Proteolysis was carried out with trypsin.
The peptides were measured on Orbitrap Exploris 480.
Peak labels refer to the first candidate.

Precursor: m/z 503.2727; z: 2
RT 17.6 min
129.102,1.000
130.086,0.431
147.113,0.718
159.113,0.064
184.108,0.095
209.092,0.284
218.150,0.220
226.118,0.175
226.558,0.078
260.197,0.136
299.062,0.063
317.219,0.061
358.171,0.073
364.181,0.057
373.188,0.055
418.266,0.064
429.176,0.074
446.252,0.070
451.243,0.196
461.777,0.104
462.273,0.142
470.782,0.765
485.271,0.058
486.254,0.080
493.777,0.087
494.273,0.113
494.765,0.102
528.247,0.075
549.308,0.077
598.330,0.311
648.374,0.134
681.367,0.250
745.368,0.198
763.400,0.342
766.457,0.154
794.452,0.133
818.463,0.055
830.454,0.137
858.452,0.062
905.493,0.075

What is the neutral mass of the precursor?
With 1.00728 as the proton mass, (m/z − 1.00728) × 2 = 1004.531 Da.

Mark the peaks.
- y1+ +K, 147.113
- y2+ +A, 218.150
- y3+ +V, 317.219
- y4+ +T, 418.266
- y5+ +M, 549.308
- y6+ +V, 648.374
- y7+ +D, 763.400
- y8++ +K, 446.252
- b3+ +NKD, 358.171
- y1-H2O+, 129.102
- y1-NH3+, 130.086
- b2-NH3+, 226.118
- p-NH3++, 494.765

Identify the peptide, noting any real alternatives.
NKDVMTVAK (99%)

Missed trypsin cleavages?
Count: 1. Location: after K2.